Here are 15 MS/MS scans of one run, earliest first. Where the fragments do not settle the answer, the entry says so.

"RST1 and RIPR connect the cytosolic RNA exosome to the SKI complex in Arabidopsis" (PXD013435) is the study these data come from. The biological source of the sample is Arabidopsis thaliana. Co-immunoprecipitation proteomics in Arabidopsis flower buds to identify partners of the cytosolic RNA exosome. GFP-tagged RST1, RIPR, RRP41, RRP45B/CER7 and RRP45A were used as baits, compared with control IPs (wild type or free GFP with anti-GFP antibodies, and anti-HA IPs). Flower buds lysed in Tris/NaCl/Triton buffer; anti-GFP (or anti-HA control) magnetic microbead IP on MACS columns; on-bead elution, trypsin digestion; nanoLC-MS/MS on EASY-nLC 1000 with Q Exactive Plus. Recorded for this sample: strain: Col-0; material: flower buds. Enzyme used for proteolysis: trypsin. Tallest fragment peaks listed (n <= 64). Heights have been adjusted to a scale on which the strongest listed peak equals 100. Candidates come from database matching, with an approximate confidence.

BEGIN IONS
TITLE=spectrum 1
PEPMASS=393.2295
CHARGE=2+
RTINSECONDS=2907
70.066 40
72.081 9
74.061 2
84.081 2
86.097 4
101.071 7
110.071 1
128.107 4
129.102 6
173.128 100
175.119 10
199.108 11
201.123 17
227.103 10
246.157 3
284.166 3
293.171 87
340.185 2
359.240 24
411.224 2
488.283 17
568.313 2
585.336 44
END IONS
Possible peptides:
1. TVPELAR: fair, 75%
2. SLPELAR: speculative, 25%
More than one sequence is compatible with the scan.
Labelled peaks, taking the likeliest candidate:
m/z 70.066: immonium P
m/z 72.081: immonium V
m/z 74.061: a1
m/z 86.097: immonium L/I
m/z 173.128: a2
m/z 175.119: y1
m/z 199.108: internal PE-CO
m/z 201.123: b2
m/z 227.103: internal PE
m/z 246.157: y2
m/z 284.166: y5-H2O^2+
m/z 293.171: y5^2+
m/z 340.185: internal PEL
m/z 359.240: y3
m/z 411.224: internal PELA
m/z 488.283: y4
m/z 568.313: y5-NH3
m/z 585.336: y5

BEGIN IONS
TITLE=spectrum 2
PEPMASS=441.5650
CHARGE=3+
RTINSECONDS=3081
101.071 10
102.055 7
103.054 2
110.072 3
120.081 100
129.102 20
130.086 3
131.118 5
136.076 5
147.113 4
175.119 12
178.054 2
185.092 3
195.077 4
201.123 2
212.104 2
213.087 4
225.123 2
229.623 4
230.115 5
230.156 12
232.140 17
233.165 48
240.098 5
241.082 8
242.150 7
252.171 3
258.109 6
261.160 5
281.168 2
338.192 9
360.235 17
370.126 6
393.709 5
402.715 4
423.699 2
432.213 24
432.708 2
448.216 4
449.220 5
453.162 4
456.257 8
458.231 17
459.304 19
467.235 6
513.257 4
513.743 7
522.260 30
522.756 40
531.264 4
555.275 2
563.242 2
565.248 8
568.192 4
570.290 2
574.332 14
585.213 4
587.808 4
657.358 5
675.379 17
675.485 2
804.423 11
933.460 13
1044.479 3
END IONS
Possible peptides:
1. FLQEETDVKGR at M+1: firm, 99%
Labelled peaks:
m/z 101.071: immonium Q
m/z 102.055: immonium E
m/z 120.081: immonium F
m/z 175.119: y1
m/z 230.115: internal QE-CO
m/z 230.156: y4^2+
m/z 232.140: y2
m/z 233.165: a2
m/z 240.098: internal QE-H2O
m/z 242.150: internal LQ
m/z 258.109: internal QE
m/z 261.160: b2
m/z 338.192: y6^2+
m/z 360.235: y3
m/z 393.709: y7-H2O^2+
m/z 402.715: y7^2+
m/z 458.231: y8-H2O^2+
m/z 459.304: y4
m/z 467.235: y8^2+
m/z 522.260: y9-H2O^2+
m/z 522.756: y9-NH3^2+
m/z 531.264: y9^2+
m/z 574.332: y5
m/z 587.808: y10^2+
m/z 675.379: y6
m/z 804.423: y7
m/z 933.460: y8

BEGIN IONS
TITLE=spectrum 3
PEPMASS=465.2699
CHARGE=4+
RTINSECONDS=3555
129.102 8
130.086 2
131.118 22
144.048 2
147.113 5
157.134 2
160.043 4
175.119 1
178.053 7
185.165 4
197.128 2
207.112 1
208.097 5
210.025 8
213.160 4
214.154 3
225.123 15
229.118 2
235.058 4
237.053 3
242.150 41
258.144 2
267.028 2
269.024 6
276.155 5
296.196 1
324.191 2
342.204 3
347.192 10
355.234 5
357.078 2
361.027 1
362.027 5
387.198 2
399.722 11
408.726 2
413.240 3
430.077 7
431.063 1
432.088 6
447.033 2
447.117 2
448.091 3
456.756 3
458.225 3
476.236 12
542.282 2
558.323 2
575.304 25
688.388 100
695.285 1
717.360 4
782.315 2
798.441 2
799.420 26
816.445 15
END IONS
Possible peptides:
1. KDAFQILKPQLEADLK at M+1: fair, 75%
Labelled peaks:
m/z 129.102: y1-H2O
m/z 130.086: y1-NH3
m/z 147.113: y1
m/z 214.154: internal QI-CO
m/z 229.118: internal DL
m/z 242.150: internal QI
m/z 355.234: internal QIL
m/z 408.726: y7^2+
m/z 575.304: y5
m/z 688.388: y6

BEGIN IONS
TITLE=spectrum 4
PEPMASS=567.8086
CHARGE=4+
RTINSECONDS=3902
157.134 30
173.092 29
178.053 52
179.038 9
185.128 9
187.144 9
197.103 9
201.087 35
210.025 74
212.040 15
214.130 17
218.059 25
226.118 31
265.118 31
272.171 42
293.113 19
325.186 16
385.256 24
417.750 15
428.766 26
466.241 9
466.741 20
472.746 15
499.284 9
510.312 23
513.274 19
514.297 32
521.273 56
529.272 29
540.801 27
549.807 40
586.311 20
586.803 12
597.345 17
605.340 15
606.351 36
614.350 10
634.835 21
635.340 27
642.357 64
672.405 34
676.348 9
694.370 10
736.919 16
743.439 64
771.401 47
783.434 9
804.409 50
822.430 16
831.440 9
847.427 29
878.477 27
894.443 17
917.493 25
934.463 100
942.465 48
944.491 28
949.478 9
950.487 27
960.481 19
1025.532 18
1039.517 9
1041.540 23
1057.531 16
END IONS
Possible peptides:
1. GRPKAPQVYTIP[Oxidation]PPKEQM[Oxidation]AK: tentative, 60%
2. GRPKAPQVYTIPP[Oxidation]PKEQM[Oxidation]AK: speculative, 5%
Positional isomers that this scan does not fully resolve.
Labelled peaks, taking the likeliest candidate:
m/z 197.103: b2-NH3
m/z 214.130: b2
m/z 325.186: internal PQV
m/z 417.750: b8^2+
m/z 472.746: y8^2+
m/z 499.284: b9^2+
m/z 510.312: b5
m/z 529.272: y9^2+
m/z 540.801: b10-H2O^2+
m/z 549.807: b10^2+
m/z 597.345: b11-H2O^2+
m/z 606.351: b11^2+
m/z 635.340: b17^3+
m/z 783.434: y7-CH4SO
m/z 822.430: y14-H2O^2+
m/z 831.440: y14^2+
m/z 847.427: y7
m/z 944.491: y8
m/z 1039.517: y9-H2O
m/z 1057.531: y9

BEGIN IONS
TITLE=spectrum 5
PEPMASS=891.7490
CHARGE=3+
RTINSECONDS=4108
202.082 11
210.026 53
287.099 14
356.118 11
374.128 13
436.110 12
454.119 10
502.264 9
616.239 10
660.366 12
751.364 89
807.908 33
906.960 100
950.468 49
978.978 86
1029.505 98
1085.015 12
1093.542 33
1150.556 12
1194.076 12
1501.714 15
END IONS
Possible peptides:
1. N[Deamidated]GNSNQTGSPTLPSERQEDVNSNVK: good, 85%
Labelled peaks:
m/z 202.082: internal NS
m/z 287.099: b3
m/z 356.118: b4-H2O
m/z 374.128: b4
m/z 616.239: b6
m/z 660.366: y6
m/z 751.364: y13^2+
m/z 807.908: y14^2+
m/z 906.960: y16^2+
m/z 950.468: y17^2+
m/z 978.978: y18^2+
m/z 1029.505: y19^2+
m/z 1085.015: y20-NH3^2+
m/z 1093.542: y20^2+
m/z 1150.556: y21^2+
m/z 1194.076: y22^2+
m/z 1501.714: y13

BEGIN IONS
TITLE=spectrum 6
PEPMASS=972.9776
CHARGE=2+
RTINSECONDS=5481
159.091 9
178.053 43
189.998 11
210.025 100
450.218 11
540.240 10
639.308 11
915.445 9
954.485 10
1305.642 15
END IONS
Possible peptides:
1. DSSIHVKELEEQVESSK at M+1: tentative, 60%
Labelled peaks:
m/z 450.218: y4
m/z 540.240: b5
m/z 639.308: b6
m/z 1305.642: y11

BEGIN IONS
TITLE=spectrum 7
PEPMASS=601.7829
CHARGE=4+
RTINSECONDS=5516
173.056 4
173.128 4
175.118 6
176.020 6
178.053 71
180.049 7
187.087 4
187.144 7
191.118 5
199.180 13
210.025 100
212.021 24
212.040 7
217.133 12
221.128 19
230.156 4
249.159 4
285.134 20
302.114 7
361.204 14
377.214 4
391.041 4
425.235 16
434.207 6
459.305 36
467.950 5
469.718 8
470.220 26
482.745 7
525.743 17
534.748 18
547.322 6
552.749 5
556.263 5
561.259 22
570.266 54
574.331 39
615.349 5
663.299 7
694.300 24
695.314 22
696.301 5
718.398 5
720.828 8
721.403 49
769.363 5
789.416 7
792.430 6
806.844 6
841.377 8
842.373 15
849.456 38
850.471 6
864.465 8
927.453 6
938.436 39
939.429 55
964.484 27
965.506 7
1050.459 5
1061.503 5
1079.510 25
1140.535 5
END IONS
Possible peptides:
1. HFKPQGGN[Deamidated]GGSAWDDGAFDGVRK: good, 95%
Labelled peaks:
m/z 173.056: internal GN[Deamidated]
m/z 230.156: y4^2+
m/z 285.134: b2
m/z 302.114: internal WD
m/z 361.204: y6^2+
m/z 425.235: y8^2+
m/z 434.207: b8^2+
m/z 459.305: y4
m/z 482.745: y9^2+
m/z 525.743: b11-H2O^2+
m/z 534.748: b11^2+
m/z 561.259: b12-H2O^2+
m/z 570.266: b12^2+
m/z 574.331: y5
m/z 663.299: b13^2+
m/z 720.828: b14^2+
m/z 721.403: y6
m/z 769.363: y15^2+
m/z 792.430: y7
m/z 806.844: b16^2+
m/z 842.373: b17^2+
m/z 849.456: y8
m/z 964.484: y9
m/z 1050.459: b11-H2O
m/z 1061.503: y10-H2O
m/z 1079.510: y10

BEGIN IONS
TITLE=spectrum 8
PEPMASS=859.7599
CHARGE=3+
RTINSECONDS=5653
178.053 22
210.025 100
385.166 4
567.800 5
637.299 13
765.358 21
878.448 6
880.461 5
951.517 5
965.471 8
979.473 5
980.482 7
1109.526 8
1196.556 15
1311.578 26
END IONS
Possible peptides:
1. SDVKLSHLASNIDSGSSIQTTEMR at M+1: good, 90%
Labelled peaks:
m/z 567.800: b11-H2O^2+
m/z 637.299: y5
m/z 765.358: y6
m/z 878.448: y7
m/z 951.517: b9
m/z 965.471: y8
m/z 1109.526: y10
m/z 1196.556: y11
m/z 1311.578: y12

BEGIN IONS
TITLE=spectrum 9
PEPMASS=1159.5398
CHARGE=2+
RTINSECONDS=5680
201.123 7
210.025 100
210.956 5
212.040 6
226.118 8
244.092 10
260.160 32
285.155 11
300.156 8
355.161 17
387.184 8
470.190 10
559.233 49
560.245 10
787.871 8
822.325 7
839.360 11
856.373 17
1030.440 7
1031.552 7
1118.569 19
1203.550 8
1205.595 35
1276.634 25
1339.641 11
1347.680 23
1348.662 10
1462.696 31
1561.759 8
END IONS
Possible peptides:
1. GLNEGGDNVDAASSGKEASALDLQ: good, 90%
Labelled peaks:
m/z 244.092: internal NE
m/z 260.160: y2
m/z 285.155: b3
m/z 300.156: internal ALD
m/z 387.184: internal SALD
m/z 839.360: b9-NH3
m/z 856.373: b9
m/z 1031.552: y10
m/z 1118.569: y11
m/z 1205.595: y12
m/z 1276.634: y13
m/z 1347.680: y14
m/z 1462.696: y15
m/z 1561.759: y16

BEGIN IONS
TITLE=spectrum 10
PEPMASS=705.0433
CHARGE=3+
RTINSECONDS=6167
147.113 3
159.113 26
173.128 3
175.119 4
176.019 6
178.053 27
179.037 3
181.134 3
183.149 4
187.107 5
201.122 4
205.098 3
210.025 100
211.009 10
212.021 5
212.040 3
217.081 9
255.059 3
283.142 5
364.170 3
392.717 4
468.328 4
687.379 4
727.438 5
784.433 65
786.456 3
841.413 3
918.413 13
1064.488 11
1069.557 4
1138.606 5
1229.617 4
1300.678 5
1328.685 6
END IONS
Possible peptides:
1. RVLVTGTGPMGC[Carbamidomethyl]VPAELAQR at M+1: good, 90%
Labelled peaks:
m/z 175.119: y1
m/z 392.717: y7^2+
m/z 468.328: b4
m/z 687.379: y6
m/z 727.438: b7
m/z 784.433: y7
m/z 1229.617: b12
m/z 1300.678: a13
m/z 1328.685: b13

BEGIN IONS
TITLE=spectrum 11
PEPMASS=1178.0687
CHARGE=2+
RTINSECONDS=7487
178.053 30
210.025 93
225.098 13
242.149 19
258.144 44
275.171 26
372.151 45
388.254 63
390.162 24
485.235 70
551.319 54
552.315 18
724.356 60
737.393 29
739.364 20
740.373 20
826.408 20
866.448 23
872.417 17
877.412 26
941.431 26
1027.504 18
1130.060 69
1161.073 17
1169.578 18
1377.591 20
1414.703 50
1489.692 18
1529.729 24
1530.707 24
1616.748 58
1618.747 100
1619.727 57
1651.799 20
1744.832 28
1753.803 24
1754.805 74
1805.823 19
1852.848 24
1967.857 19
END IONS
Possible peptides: none found

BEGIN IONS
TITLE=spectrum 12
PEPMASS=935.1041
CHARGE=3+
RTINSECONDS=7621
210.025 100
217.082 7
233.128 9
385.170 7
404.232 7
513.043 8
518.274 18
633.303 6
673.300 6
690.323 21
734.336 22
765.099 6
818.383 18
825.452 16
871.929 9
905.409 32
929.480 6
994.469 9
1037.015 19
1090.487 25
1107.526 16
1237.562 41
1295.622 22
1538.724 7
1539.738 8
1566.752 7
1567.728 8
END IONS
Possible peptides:
1. SGPYGQTFRPDNFVFGQSGAGN[Deamidated]NWAK: fair, 80%
2. SGPYGQTFRPDNFVFGQSGAGNN[Deamidated]WAK: speculative, 5%
Positional isomers that this scan does not fully resolve.
Labelled peaks, taking the likeliest candidate:
m/z 404.232: y3
m/z 518.274: y4
m/z 633.303: y5
m/z 673.300: b7-H2O
m/z 690.323: y6
m/z 734.336: b13^2+
m/z 818.383: y8
m/z 905.409: y9
m/z 994.469: b9
m/z 1090.487: y11
m/z 1107.526: y20^2+
m/z 1237.562: y12
m/z 1566.752: b14

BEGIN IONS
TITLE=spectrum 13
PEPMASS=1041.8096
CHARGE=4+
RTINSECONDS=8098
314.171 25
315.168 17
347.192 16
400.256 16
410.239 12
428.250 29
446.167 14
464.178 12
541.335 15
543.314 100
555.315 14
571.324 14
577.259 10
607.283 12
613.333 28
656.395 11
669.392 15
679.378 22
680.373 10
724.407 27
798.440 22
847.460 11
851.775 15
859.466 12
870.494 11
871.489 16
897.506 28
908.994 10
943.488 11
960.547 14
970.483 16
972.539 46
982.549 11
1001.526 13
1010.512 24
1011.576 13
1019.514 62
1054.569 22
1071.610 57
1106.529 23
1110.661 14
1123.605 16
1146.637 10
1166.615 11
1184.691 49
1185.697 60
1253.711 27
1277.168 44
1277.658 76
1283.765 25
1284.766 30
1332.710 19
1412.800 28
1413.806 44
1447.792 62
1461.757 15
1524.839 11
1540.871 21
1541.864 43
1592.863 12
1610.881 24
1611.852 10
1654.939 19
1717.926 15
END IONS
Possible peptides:
1. LEAIQINDNKLTGSIPNSFGSFVGNVPNLYLSNNKLSGK at M+1: fair, 80%
2. LEAIQINDNKLTGSIPN[Deamidated]SFGSFVGNVPNLYLSNNKLSGK: speculative, 10%
Either deamidation, or the instrument picked a heavier isotope.
Labelled peaks, taking the likeliest candidate:
m/z 314.171: b3
m/z 315.168: internal LSN
m/z 400.256: internal KLTG
m/z 555.315: b5
m/z 724.407: y13^2+
m/z 847.460: y8
m/z 851.775: y24^3+
m/z 859.466: y16^2+
m/z 908.994: y17^2+
m/z 960.547: y9
m/z 982.549: y18^2+
m/z 1054.569: y20^2+
m/z 1123.605: y10
m/z 1277.168: y24^2+
m/z 1277.658: y24^2+ 13C
m/z 1332.710: y12-H2O
m/z 1447.792: y13
m/z 1592.863: b15-H2O
m/z 1610.881: b15
m/z 1717.926: y16

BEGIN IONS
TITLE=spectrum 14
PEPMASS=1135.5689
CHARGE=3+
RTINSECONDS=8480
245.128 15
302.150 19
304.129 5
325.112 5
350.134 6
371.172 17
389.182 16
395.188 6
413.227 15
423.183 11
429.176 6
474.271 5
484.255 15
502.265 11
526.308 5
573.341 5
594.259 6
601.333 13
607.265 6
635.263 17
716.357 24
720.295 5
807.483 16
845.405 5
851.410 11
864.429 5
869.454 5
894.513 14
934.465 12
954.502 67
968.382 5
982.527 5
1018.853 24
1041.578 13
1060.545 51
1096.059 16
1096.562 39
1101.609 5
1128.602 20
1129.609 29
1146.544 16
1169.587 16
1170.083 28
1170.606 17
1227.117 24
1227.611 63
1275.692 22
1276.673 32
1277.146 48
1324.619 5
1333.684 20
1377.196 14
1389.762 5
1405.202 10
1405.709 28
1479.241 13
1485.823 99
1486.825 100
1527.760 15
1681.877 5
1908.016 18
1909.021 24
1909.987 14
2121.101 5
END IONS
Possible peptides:
1. EGYPFGSLVDFAPDPMGHPIFSFSPLAIHTR at M+2: firm, 99%
Labelled peaks:
m/z 302.150: internal PFG
m/z 350.134: b3
m/z 389.182: internal PFGS
m/z 413.227: y3
m/z 423.183: internal PMGH
m/z 429.176: b4-H2O
m/z 502.265: internal PFGSL
m/z 526.308: y4
m/z 594.259: b5
m/z 601.333: internal PFGSLV
m/z 635.263: internal PDPMGH
m/z 720.295: b7-H2O
m/z 807.483: y7
m/z 851.410: b8
m/z 894.513: y8
m/z 954.502: y17^2+
m/z 1041.578: y9
m/z 1060.545: y19^2+
m/z 1096.059: y20^2+
m/z 1096.562: y20^2+ 13C
m/z 1128.602: y10
m/z 1129.609: y10 13C
m/z 1169.587: y21^2+
m/z 1170.083: y21^2+ 13C
m/z 1227.117: y22^2+
m/z 1227.611: y22^2+ 13C
m/z 1275.692: y11
m/z 1405.202: y26^2+
m/z 1405.709: y26^2+ 13C
m/z 1485.823: y13
m/z 1486.825: y13 13C
m/z 1908.016: y17
m/z 1909.021: y17 13C

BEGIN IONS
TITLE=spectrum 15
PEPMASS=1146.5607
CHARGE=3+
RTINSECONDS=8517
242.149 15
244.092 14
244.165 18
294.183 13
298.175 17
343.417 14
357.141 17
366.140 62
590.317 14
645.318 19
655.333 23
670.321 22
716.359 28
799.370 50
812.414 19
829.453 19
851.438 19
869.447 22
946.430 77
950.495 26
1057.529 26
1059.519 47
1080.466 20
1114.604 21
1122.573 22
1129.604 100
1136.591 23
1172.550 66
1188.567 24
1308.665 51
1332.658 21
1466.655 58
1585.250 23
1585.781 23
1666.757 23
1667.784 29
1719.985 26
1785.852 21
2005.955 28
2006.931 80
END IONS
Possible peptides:
1. NTTSQIAIVGANTC[Carbamidomethyl]PIESLDYEIFENDFFK at M+1: fair, 80%
2. NTTSQIAIVGAN[Deamidated]TC[Carbamidomethyl]PIESLDYEIFENDFFK: speculative, 5%
Either deamidation, or the instrument picked a heavier isotope.
Labelled peaks, taking the likeliest candidate:
m/z 294.183: y2
m/z 645.318: b6
m/z 655.333: internal PIESLD
m/z 670.321: y5
m/z 716.359: b7
m/z 799.370: y6
m/z 812.414: b8-NH3
m/z 829.453: b8
m/z 946.430: y7
m/z 1059.519: y8
m/z 1188.567: y9
m/z 1466.655: y11
m/z 1666.757: y13
m/z 2005.955: y16